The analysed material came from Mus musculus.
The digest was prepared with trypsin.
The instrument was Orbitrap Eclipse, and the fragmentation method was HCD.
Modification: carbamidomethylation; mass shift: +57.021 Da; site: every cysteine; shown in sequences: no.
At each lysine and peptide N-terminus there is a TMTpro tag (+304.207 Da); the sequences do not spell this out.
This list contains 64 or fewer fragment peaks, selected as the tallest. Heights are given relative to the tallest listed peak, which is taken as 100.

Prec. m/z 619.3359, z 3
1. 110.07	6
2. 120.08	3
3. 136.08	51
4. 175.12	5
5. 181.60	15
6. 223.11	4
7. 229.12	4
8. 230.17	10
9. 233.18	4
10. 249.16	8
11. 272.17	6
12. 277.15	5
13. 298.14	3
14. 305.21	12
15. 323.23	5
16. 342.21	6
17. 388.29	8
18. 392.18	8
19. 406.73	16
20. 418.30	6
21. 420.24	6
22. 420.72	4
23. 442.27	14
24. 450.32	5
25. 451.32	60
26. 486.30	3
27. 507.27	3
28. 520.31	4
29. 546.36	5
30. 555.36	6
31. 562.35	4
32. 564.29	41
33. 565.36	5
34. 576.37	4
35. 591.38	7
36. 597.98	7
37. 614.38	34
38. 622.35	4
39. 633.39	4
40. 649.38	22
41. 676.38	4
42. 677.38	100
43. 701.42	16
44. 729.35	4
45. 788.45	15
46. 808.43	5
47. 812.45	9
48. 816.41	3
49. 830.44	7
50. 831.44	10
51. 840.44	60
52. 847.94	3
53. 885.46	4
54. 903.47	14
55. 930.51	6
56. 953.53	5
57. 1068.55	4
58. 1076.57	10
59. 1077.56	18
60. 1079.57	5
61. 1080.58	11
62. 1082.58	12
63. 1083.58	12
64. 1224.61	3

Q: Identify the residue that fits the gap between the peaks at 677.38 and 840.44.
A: Observed 163.06, residue mass 163.06, matched to tyrosine (Y).

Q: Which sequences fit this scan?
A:
1) DSGIYLDSSYK	99%

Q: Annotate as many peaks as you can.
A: 136.08 [imm Y] | 229.12 [int LD] | 249.16 [int IY-CO] | 277.15 [int IY] | 305.21 [tag ion] | 392.18 [int YLD] | 420.24 [b1] | 451.32 [y1] | 507.27 [b2] | 564.29 [b3] | 614.38 [y2] | 649.38 [a4] | 677.38 [b4] | 701.42 [y3] | 788.45 [y4] | 812.45 [a5] | 840.44 [b5] | 885.46 [y5-H2O] | 903.47 [y5] | 953.53 [b6] | 1068.55 [b7] | 1224.61 [b9-H2O]

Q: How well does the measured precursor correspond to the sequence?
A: Referenced to the computed m/z of 619.3360, the error is -0.1 ppm.

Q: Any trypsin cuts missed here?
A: Missed sites: 0.